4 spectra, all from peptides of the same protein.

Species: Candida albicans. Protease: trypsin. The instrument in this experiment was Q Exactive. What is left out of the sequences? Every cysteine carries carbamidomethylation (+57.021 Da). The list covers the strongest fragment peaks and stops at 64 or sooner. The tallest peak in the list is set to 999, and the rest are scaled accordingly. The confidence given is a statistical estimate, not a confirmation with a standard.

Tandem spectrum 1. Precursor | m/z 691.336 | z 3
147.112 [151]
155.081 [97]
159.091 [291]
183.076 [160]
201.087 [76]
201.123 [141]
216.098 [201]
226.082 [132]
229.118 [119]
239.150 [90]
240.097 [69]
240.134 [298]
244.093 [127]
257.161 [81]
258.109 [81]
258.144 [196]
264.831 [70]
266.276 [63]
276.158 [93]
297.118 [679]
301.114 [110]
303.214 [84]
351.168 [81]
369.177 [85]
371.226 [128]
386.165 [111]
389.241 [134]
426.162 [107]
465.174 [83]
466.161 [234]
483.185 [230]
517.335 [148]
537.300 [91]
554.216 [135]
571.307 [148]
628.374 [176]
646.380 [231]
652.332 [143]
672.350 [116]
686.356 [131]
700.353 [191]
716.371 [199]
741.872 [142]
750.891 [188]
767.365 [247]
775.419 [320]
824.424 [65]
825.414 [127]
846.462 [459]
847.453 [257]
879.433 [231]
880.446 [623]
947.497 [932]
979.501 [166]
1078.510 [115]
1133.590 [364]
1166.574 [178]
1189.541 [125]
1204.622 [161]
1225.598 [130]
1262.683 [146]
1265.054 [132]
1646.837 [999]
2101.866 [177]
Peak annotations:
147.112 y1
155.081 a2
159.091 Imm-W
183.076 b2
201.087 int AE
216.098 int NE-CO
226.082 int NE-H2O
240.097 int EQ-H2O
244.093 int NE
257.161 int QK
258.109 int EQ
258.144 y2-H2O
276.158 y2
297.118 b3
301.114 int NEG
371.226 y3-H2O
386.165 int GAEQ
389.241 y3
426.162 b4
465.174 b5-H2O
466.161 b5-NH3
483.185 b5
517.335 y4
554.216 b6
628.374 y5-H2O
646.380 y5
686.356 y11-H2O^2
750.891 y12-H2O^2
775.419 y6
846.462 y7
879.433 y15-H2O^2
947.497 y8
1133.590 y9
1646.837 y14
Rank 1: [Gln->pyro-Glu]-QANEGAEQKWTAEEKIEK [almost certain]

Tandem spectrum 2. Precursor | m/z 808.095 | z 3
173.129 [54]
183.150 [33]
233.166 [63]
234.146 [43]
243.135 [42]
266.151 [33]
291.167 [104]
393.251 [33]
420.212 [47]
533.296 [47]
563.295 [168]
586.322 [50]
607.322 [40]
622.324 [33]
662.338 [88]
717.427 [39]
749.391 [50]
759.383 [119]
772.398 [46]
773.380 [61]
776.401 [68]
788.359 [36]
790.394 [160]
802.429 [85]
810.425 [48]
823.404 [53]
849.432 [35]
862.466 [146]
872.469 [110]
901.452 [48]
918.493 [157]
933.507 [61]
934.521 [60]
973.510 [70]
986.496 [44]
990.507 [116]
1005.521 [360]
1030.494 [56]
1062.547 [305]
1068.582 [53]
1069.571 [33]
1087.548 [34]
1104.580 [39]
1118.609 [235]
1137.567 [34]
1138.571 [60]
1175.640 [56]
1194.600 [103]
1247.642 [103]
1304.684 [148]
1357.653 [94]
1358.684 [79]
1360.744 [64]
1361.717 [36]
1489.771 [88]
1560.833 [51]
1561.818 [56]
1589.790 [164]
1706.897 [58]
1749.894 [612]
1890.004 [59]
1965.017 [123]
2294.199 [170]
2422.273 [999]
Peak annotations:
234.146 y2
243.135 int EL
291.167 y3
420.212 y4
533.296 y5
586.322 b5
662.338 y6
749.391 b6
772.398 y7-H2O
773.380 y7-NH3
790.394 y7
802.429 precursor-NH3^3
862.466 b7
872.469 b15-NH3^2
901.452 y8-NH3
918.493 y8
933.507 b8
1005.521 y9
1062.547 b9
1118.609 y10
1138.571 b20^2
1175.640 b10
1247.642 y11
1304.684 b11
1360.744 y12
1489.771 y13
1560.833 y14
1890.004 b16
2294.199 y20
2422.273 precursor
Rank 1: KSLQEYLAELELSKQELEGSK [almost certain]

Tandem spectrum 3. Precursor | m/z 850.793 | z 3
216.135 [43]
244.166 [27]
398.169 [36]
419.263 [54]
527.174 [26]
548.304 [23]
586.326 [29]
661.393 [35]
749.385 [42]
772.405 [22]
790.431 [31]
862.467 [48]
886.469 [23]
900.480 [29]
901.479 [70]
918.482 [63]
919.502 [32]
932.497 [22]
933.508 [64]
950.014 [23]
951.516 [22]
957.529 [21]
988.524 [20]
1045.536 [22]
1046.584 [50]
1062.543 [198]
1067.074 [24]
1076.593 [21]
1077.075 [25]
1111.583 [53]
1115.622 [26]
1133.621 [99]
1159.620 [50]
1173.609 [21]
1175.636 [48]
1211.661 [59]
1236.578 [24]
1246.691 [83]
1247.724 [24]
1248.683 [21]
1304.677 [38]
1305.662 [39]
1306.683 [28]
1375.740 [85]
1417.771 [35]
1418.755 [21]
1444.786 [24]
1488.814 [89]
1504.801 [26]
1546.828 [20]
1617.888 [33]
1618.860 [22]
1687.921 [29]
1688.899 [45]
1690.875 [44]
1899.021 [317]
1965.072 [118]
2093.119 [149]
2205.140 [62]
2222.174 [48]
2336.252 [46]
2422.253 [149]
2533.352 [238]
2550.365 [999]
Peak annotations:
216.135 b2
419.263 y4
548.304 y5
586.326 b5
661.393 y6
749.385 b6
772.405 y7-H2O
790.431 y7
862.467 b7
900.480 y8-H2O
901.479 y8-NH3
918.482 y8
933.508 b8
1045.536 b9-NH3
1046.584 y9
1062.543 b9
1111.583 y19^2
1115.622 y10-H2O
1133.621 y10
1159.620 y20-NH3^2
1175.636 b10
1211.661 y21^2
1246.691 y11
1304.677 b11
1375.740 y12
1417.771 b12
1488.814 y13
1504.801 b13
1617.888 y14
1688.899 y15
1965.072 y17
2205.140 y19-NH3
2222.174 y19
2422.253 y21
2550.365 precursor
Rank 1: KSLQEYLAELELSKQELEGSKK [almost certain]

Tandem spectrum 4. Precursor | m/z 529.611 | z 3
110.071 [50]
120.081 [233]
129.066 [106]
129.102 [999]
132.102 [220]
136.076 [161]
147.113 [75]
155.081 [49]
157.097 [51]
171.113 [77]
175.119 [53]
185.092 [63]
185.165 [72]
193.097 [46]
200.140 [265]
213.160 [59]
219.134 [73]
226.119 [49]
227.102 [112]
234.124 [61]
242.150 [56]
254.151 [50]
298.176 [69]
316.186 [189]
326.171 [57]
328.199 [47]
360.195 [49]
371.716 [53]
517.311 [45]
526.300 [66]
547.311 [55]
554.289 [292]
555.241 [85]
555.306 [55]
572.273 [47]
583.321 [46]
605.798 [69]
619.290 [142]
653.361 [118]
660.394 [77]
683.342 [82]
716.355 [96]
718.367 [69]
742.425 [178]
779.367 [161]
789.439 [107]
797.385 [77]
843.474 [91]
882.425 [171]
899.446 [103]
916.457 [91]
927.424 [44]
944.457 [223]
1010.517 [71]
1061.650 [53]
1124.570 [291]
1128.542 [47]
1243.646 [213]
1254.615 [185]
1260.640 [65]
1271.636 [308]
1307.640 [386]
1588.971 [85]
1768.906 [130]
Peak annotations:
120.081 Imm-F
129.066 b2
132.102 y1
219.134 y2
298.176 y3-H2O
316.186 y3
326.171 int PEV
328.199 b4
526.300 a6
554.289 b6
555.241 int PEVND
653.361 b7
882.425 b9
916.457 y8-H2O
1010.517 b10
1124.570 b11
1243.646 a12
1254.615 b12-NH3
1271.636 b12
Rank 1: GAAKPEVNDKNFPSL [almost certain]

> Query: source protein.
Ribosome-associated protein STM1 (STM1, A0A1D8PK71).

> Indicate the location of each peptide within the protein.
KSLQEYLAELELSKQELEGSK (146-166), KSLQEYLAELELSKQELEGSKK (146-167), QANEGAEQKWTAEEKIEK (170-187), GAAKPEVNDKNFPSL (253-267).

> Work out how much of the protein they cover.
Residue count: 55 covered of 267 total (21%).